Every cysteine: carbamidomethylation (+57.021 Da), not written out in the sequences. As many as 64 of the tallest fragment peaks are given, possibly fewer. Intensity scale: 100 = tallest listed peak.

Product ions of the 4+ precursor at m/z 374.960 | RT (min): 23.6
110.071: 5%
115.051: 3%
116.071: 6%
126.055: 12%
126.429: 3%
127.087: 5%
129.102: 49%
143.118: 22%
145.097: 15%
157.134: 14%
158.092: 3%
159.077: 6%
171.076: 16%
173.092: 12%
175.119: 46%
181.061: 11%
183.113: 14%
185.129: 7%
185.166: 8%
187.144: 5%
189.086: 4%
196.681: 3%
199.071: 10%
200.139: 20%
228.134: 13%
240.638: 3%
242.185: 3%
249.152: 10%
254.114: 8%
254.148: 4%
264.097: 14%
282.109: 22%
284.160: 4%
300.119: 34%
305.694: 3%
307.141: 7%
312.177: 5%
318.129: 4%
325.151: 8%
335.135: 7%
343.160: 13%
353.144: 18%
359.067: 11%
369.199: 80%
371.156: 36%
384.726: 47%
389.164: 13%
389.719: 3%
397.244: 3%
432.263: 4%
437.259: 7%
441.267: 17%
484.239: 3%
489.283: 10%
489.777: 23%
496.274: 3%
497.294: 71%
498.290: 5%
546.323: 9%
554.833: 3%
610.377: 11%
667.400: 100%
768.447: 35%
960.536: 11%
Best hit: ESTALNLTGLKGHR
Assignment confidence: 99%
Monoisotopic mass: 1495.8107 Da; Matched intensity: 69%; Backbone bonds with an ion: 11 of 13; Protein match: phosphoserine transaminase (SMACR_04494, A0A8S9A163); Organism: Sordaria macrospora; Measured neutral mass: 1495.811 Da; Order taken from the database: E1-T3
Annotation:
110.071 Imm-H
145.097 TA-28 internal
157.134 AL-28 internal
158.092 y1-17
159.077 TG internal
173.092 TA internal
175.119 y1
185.129 AL internal
189.086 a2
199.071 b2-18
200.139 LN-28 internal
228.134 LN internal
240.638 y4-17^2+
242.185 LK internal
249.152 y4^2+
300.119 b3-18
305.694 y5^2+
312.177 y2
318.129 b3
369.199 y3
371.156 b4-18
384.726 y7^2+
389.164 b4
432.263 y8-18^2+
441.267 y8^2+
484.239 b5-18
489.283 y9-18^2+
489.777 y9-17^2+
497.294 y4
498.290 y9^2+
546.323 y10-17^2+
554.833 y10^2+
610.377 y5
667.400 y6
768.447 y7

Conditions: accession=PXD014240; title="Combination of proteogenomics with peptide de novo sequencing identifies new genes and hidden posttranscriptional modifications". The sample was obtained from Sordaria macrospora. Sample conditions: strain: R19027 (wild type); genotype: wild type; genome: PRJNA391581; material: mycelium; time: 7 days; medium: BMM liquid medium; method: trypsin digestion, pH 8. Proteins were proteolysed with trypsin.